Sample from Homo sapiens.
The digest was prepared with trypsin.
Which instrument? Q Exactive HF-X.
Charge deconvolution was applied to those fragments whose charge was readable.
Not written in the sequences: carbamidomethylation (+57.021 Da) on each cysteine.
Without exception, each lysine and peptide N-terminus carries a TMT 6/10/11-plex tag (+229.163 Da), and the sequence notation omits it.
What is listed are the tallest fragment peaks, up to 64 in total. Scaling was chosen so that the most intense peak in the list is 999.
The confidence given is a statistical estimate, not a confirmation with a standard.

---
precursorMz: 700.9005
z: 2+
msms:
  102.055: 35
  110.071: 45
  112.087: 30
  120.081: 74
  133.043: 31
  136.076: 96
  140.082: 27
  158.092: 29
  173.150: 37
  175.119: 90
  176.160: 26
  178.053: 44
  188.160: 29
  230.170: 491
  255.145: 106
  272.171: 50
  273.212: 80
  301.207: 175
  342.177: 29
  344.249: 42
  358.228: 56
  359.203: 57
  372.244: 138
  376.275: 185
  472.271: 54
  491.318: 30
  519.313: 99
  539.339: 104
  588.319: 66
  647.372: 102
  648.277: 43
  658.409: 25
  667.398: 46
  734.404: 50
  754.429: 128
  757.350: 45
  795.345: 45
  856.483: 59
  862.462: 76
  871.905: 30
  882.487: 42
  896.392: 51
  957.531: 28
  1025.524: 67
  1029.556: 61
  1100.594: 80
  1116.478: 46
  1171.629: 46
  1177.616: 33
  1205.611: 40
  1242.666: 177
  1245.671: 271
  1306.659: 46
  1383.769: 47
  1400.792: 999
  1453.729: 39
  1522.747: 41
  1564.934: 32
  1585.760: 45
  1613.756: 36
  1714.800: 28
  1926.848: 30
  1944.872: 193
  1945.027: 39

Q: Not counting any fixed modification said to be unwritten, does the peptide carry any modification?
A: Nope.

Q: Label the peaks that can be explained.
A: 376.275 is y1+; 539.339 is y2+; 667.398 is y3+; 754.429 is y4+; 882.487 is y5+; 1029.556 is y6+; 1100.594 is y7+; 301.207 is b1+; 372.244 is b2+; 519.313 is b3+; 647.372 is b4+; 734.404 is b5+; 862.462 is b6+; 1025.524 is b7+; 273.212 is a1+; 344.249 is a2+; 491.318 is a3+; 1400.792 is precursor+; 120.081 is immonium F; 136.076 is immonium Y; 230.170 is tag ion

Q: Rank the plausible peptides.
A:
- AAFQSQYK - 99%

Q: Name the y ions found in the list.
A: y1, y2, y3, y4, y5, y6 and y7.

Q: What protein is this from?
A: ATP-dependent RNA helicase DDX42 (DDX42, Q86XP3), residues 701 to 708.

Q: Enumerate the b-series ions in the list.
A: b1, b2, b3, b4, b5, b6 and b7.

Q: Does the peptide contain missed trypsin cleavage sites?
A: Zero.